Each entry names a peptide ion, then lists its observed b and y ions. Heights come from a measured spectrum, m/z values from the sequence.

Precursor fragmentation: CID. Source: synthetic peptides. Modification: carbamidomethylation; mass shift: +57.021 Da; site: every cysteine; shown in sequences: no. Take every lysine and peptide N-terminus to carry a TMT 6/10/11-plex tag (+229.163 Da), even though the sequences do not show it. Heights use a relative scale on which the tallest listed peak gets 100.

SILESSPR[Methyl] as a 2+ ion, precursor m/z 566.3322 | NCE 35
189.135 7 y1
230.629 18 y4++
286.187 8 y2
317.202 21 b1
351.693 2 y6++
373.219 3 y3
408.235 1 y7++
430.286 29 b2
460.251 76 y4
543.370 33 b3
589.294 13 y5
672.413 100 b4
702.378 29 y6
759.445 17 b5
815.462 21 y7
846.477 39 b6
943.530 5 b7

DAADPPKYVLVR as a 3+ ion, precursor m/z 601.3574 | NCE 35
175.119 10 y1
274.187 4 y2
345.197 57 b1
387.271 5 y3
416.234 42 b2
486.340 17 y4
487.271 100 b3
503.834 92 y6++
552.361 89 y7++
577.335 15 b7++
649.403 15 y5
658.400 7 y9++
658.866 3 b8++
693.919 5 y10++
699.351 2 b5
708.400 7 b9++
729.438 6 y11++
764.942 8 b10++
796.404 3 b6
814.477 28 b11++
1006.661 2 y6
1103.714 4 y7

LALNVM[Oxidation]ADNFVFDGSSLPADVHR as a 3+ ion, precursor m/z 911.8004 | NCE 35
312.178 3 y2
343.254 2 b1
347.685 2 y6++
411.246 10 y3
414.291 4 b2
447.743 3 y8++
519.770 12 y10++
526.273 4 y4
527.375 7 b3
577.283 2 y11++
597.310 4 y5
641.418 11 b4
650.818 7 y12++
694.363 100 y6
700.352 3 y13++
740.487 18 b5
773.886 3 y14++
807.447 15 y7
830.908 9 y15++
887.522 14 b6
888.421 7 y16++
894.479 19 y8
958.559 6 b7
981.511 7 y9
997.457 1 y18++
1038.533 16 y10
1073.586 10 b8
1104.013 2 y20++
1153.560 17 y11
1160.555 2 y21++
1187.629 8 b9
1196.073 2 y22++
1280.141 13 b22++
1300.628 24 y12
1334.698 11 b10
1399.696 7 y13
1433.766 18 b11
1546.765 1 y14
1580.834 3 b12
1695.861 6 b13

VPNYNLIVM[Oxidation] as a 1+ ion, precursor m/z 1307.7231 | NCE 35
540.334 3 b3
703.398 6 b4
817.441 16 b5
930.525 40 b6
979.492 32 y8
1043.609 85 b7
1142.677 100 b8